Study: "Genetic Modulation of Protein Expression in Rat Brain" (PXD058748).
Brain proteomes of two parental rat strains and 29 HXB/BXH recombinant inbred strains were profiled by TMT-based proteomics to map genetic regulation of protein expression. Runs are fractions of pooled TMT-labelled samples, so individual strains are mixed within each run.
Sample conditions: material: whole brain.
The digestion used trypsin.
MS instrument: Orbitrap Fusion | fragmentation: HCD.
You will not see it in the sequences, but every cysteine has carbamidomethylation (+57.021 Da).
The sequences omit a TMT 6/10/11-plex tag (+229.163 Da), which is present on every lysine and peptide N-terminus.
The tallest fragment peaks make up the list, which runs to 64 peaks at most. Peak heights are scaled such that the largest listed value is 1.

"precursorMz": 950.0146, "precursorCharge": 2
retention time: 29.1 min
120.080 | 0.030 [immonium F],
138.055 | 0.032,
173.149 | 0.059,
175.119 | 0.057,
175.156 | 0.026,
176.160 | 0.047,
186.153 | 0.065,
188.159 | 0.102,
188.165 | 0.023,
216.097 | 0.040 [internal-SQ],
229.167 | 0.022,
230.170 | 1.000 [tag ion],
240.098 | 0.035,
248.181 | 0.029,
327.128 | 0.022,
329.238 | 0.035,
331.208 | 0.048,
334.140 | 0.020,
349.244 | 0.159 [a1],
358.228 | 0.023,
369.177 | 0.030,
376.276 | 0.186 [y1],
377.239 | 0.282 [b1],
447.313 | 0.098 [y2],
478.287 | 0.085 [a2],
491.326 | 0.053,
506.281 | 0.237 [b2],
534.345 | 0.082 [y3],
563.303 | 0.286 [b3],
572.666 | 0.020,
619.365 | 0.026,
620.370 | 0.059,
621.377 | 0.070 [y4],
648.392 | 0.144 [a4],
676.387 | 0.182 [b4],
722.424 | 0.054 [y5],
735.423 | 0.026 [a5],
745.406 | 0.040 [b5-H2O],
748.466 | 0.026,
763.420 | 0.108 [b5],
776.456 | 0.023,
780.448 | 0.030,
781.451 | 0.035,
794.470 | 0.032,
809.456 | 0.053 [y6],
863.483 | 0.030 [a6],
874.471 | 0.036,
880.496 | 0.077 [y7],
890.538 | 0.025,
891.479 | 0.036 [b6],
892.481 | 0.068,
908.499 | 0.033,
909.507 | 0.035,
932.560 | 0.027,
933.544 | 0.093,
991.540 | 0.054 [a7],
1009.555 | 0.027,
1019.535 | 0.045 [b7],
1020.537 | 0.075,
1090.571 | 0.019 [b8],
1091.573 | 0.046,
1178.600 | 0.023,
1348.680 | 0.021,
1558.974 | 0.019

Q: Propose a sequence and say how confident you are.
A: FEGLSQQASTSSAK
Conf.: confident